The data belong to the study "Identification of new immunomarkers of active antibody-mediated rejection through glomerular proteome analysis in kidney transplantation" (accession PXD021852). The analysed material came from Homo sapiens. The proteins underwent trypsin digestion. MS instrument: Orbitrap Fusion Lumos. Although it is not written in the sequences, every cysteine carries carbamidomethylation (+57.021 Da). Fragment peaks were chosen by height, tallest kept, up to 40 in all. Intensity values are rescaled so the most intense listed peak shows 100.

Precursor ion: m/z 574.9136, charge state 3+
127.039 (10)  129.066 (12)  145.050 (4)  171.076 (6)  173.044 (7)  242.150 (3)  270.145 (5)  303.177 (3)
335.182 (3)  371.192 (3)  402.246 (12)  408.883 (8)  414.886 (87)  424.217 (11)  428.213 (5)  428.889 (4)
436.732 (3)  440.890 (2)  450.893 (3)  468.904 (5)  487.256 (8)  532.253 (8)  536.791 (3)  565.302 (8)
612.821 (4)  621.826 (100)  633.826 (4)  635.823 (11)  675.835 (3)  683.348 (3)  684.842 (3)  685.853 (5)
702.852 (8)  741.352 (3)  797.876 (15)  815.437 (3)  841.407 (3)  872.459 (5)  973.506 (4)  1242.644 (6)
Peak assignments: nothing assigned
Candidates: no confident match